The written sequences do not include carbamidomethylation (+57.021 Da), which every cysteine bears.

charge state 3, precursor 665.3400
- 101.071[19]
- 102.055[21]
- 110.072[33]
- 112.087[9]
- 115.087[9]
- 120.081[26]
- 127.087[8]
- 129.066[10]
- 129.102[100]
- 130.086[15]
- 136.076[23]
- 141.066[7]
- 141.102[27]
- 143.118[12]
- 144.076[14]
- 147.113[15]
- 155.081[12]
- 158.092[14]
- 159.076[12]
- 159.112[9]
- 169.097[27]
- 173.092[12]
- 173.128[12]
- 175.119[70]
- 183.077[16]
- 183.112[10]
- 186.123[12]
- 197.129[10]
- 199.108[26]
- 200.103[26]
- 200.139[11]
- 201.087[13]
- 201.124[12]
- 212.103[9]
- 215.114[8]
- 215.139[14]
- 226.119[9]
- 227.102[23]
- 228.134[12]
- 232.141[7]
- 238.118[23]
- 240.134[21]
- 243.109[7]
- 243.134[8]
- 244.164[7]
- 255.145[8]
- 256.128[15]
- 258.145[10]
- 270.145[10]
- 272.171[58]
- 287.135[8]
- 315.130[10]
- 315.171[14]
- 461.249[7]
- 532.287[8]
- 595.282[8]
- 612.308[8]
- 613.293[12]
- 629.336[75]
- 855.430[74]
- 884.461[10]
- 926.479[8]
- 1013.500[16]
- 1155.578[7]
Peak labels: 101.071 [Imm-Q], 102.055 [Imm-E], 112.087 [Imm-R-NH3], 158.092 [y1-NH3], 175.119 [y1], 183.077 [b2-NH3], 200.103 [b2], 238.118 [int SPA-H2O], 240.134 [int PAA], 256.128 [int SPA], 287.135 [b3], 315.171 [y6++], 461.249 [y4], 532.287 [y5], 595.282 [b7-H2O], 612.308 [y6-NH3], 613.293 [b7], 629.336 [y6], 855.430 [y8], 1013.500 [y10]
Possible identities:
1. AQSSPAAPASLSAPEPASQAR | fairly high
Error: +5.9 ppm
Protein match: Histone deacetylase 7 (HDAC7, Q8WUI4)
Taxon: Homo sapiens

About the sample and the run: Derived from Homo sapiens. Digested with trypsin. How were the ions fragmented? By HCD.